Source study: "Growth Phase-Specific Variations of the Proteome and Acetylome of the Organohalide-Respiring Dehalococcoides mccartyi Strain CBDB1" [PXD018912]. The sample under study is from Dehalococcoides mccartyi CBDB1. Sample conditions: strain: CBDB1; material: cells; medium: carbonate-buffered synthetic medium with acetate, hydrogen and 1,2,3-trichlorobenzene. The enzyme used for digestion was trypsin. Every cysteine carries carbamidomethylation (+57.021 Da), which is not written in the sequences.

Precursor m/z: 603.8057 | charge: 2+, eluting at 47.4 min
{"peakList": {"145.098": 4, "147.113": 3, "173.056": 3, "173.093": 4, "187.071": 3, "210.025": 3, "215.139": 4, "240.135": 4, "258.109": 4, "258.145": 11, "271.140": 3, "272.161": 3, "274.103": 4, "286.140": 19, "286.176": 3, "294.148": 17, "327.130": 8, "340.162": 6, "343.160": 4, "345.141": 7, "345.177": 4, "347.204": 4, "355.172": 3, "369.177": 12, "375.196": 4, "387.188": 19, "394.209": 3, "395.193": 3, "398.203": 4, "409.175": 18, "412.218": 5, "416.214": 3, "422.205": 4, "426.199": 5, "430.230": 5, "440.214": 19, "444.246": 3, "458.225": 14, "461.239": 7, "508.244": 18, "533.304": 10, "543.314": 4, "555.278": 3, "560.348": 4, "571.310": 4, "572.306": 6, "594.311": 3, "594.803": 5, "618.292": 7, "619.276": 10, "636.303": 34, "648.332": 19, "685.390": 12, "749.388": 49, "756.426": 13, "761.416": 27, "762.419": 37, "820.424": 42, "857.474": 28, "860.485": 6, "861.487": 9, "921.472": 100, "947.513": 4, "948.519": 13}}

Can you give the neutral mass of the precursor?
1205.597 Da, the result of (m/z minus 1.00728) times 2.

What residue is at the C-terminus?
K, that is, lysine.

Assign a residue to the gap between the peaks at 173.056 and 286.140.
The separation is 113.084, consistent with leucine or isoleucine (L/I) at residue mass 113.084.

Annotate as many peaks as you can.
147.113 y1 +K; 294.148 y2 +M(ox); 409.175 y3 +D; 508.244 y4 +V; 636.303 y5 +Q; 749.388 y6 +I; 375.196 y6 2+; 820.424 y7 +A; 921.472 y8 +T; 461.239 y8 2+; 173.056 b2 +DG; 286.140 b3 +I; 387.188 b4 +T; 458.225 b5 +A; 571.310 b6 +I; 345.177 y3-CH4SO; 444.246 y4-CH4SO; 572.306 y5-CH4SO; 618.292 y5-H2O; 619.276 y5-NH3; 685.390 y6-CH4SO; 756.426 y7-CH4SO; 857.474 y8-CH4SO; 369.177 b4-H2O; 440.214 b5-H2O; 258.145 a3; 430.230 a5; 543.314 a6; 594.803 precursor-H2O 2+; 145.098 int(TA-CO); 173.093 int(TA); 215.139 int(IT); 272.161 int(GIT); 286.176 int(ITA); 343.160 int(QVD)

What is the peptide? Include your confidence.
DGITAIQVDM(ox)K
Match confidence: 99%
Probably mixed in: AGESVLDSVATR, charge 2, m/z 602.81; its peaks: 258.109 b3; 345.141 b4; 347.204 y3; 533.304 y5; 648.332 y6; 761.416 y7; 860.485 y8; 947.513 y9